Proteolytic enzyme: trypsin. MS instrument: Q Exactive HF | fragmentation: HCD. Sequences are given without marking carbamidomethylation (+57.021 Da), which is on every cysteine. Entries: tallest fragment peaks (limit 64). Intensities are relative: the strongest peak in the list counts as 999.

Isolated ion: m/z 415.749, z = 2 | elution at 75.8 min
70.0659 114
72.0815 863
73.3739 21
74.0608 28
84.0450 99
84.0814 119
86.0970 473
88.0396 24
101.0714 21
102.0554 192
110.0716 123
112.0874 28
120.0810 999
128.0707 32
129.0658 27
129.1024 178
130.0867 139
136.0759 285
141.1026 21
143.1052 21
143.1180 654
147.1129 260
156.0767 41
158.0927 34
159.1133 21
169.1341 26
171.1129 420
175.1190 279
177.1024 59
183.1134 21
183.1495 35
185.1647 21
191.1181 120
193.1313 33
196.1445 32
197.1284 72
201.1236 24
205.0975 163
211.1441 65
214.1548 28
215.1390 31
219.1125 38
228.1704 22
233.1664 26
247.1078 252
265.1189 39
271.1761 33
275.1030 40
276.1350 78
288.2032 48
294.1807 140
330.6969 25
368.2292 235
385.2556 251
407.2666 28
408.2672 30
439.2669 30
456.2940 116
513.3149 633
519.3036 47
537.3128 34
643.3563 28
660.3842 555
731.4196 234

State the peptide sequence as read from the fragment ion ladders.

Converting the precursor at m/z 415.749 (2+) to neutral mass gives 829.483 Da.

y series | from C-terminus | start H2O + H+ (19.018):
y1 175.1190: +156.1012 = R
y2 288.2032: +113.0842 = L/I
y3 385.2556: +97.0524 = P
y4 456.2940: +71.0384 = A
y5 513.3149: +57.0209 = G
y6 660.3842: +147.0693 = F
y7 731.4196: +71.0354 = A
MH+ exceeds the last y ion by 99.07, corresponding to V

Sequence matched: VAFGAPLR (theoretical mass 829.481 Da). Telling L from I takes more than these masses.

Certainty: 99%
Explained peaks: [(70.0659, "imm. P"), (72.0815, "imm. V"), (86.0970, "imm. L/I"), (101.0714, "GA-CO internal"), (112.0874, "imm. R-NH3"), (120.0810, "imm. F"), (129.0658, "GA internal"), (143.1180, "a2"), (158.0927, "y1-NH3"), (171.1129, "b2"), (175.1190, "y1"), (177.1024, "FG-CO internal"), (183.1495, "PL-CO internal"), (191.1181, "AF-CO internal"), (205.0975, "FG internal"), (211.1441, "PL internal"), (219.1125, "AF internal"), (271.1761, "y2-NH3"), (276.1350, "AFG internal"), (288.2032, "y2"), (330.6969, "y6++"), (368.2292, "y3-NH3"), (385.2556, "y3"), (439.2669, "y4-NH3"), (456.2940, "y4"), (513.3149, "y5"), (643.3563, "y6-NH3"), (660.3842, "y6"), (731.4196, "y7")]